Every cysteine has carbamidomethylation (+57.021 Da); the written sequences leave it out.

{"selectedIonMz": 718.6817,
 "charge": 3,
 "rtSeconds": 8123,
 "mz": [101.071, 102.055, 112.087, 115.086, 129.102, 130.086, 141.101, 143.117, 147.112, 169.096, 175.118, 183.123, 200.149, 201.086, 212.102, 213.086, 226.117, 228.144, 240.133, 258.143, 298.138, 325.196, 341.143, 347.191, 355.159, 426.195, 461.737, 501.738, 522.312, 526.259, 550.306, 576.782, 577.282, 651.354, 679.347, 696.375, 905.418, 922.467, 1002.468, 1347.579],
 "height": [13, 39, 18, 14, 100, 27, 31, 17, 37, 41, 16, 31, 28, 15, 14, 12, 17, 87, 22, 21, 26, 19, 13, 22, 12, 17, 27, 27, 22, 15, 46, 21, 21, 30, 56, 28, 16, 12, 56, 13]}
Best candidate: RAPPQEKDETPAEQTEAEK
Match confidence: very strong, 99%
Modifications: none; Theoretical neutral mass: 2153.0237 Da; Precursor error: -0.2 ppm; Intensity explained: 85%; Cleavages seen: 12 of 18; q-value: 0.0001
Ions assigned:
Imm-Q 101.07
Imm-E 102.06
Imm-R-17 112.09
y(1)-18 129.10
y(1)-17 130.09
int(AP-28) 141.10
y(1) 147.11
int(AP) 169.10
a(2) 200.15
int(AE) 201.09
int(PQ) 226.12
b(2) 228.14
y(2)-18 258.14
int(PAE) 298.14
b(3) 325.20
y(3) 347.19
int(PQE) 355.16
int(PAEQ) 426.20
b(8)^2+ 461.74
y(9)^2+ 501.74
a(5) 522.31
b(9)^2+ 526.26
b(5) 550.31
b(10)^2+ 576.78
y(5) 577.28
a(6) 651.35
b(6) 679.35
y(8) 905.42
b(8) 922.47
y(9) 1002.47
y(12) 1347.58

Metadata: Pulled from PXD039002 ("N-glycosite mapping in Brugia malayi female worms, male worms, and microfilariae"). The origin of the sample is Brugia malayi. The sample: material: whole worms; time: adult male; treatment: PNGase F deglycosylation in 18O water; extract: total tryptic peptides (no enrichment). Digestion protease: trypsin. Acquisition instrument: Q Exactive.